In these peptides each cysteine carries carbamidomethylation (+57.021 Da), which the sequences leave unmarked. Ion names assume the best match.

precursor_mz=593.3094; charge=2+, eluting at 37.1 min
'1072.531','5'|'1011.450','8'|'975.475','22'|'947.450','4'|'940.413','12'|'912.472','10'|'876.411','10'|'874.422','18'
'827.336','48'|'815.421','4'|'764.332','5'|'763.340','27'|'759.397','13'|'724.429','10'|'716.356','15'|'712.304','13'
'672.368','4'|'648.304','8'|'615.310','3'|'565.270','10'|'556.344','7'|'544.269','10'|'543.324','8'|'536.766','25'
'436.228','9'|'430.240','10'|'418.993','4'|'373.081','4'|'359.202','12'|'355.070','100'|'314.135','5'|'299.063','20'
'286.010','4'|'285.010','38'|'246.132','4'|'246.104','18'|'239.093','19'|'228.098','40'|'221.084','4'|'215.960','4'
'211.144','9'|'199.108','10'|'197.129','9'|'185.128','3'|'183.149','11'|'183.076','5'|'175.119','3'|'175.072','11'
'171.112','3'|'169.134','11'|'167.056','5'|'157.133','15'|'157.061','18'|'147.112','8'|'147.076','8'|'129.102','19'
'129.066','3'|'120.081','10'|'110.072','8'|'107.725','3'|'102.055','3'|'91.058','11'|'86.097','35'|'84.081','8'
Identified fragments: {"86.097": "imm(L/I)", "536.766": "y10^2", "975.475": "y9", "874.422": "y8", "759.397": "y7", "359.202": "y3", "183.149": "a2", "430.240": "y4", "211.144": "b2", "543.324": "y5", "314.135": "PTD internal", "1072.531": "y10", "672.368": "y6", "102.055": "imm(E)"}
Matches:
* LPTDSELAPRS, probability 99%
Calculated mass: 1184.6037 Da
Error: +0.4 ppm
Intensity explained: 22%
Cleavages seen: 8 of 10
Termini: one end was not made by the enzyme

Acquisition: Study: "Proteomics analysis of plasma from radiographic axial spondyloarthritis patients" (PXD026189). Biological source: Homo sapiens. The sample: material: depleted plasma; treatment: adalimumab; clinical group: axial spondyloarthritis, responder. Cleaved with trypsin. Instrument for these spectra: Q Exactive HF.